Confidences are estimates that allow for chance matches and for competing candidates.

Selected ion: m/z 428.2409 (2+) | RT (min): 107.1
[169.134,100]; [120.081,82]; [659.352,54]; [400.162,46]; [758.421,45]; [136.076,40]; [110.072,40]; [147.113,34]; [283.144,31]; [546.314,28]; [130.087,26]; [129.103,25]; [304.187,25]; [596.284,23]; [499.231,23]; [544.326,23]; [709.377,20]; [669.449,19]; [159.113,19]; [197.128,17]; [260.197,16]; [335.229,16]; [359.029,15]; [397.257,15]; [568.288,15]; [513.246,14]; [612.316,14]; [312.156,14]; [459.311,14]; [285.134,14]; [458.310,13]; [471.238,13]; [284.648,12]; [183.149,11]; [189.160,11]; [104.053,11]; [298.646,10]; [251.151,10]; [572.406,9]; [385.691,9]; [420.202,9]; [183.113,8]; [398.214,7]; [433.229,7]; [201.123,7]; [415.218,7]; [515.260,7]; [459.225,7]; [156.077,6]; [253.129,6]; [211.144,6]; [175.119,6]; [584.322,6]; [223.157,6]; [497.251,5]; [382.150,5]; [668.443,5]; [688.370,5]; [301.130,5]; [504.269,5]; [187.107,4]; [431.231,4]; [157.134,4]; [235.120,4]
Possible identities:
#1 PVDFHIK (confident, 99%)
Mods: none; Bonds covered: 6 of 6; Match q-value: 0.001; Measured neutral mass: 854.467 Da; Stretches of unproven order: none
Identified fragments:
110.072	immonium H
120.081	immonium F
129.103	y1-H2O
130.087	y1-NH3
147.113	y1
169.134	a2
197.128	b2
223.157	internal HI-CO
251.151	internal HI
260.197	y2
285.134	internal FH
298.646	b5^2
312.156	b3
397.257	y3
400.162	internal DFH
431.231	a4
459.225	b4
499.231	internal VDFH
513.246	internal DFHI
544.326	y4
568.288	a5
596.284	b5
659.352	y5
758.421	y6

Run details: Recorded for this sample: organism: Gallus gallus; fraction: high-pH fraction 7. Proteins were proteolysed with trypsin. Recorded with HCD fragmentation (instrument: Q Exactive).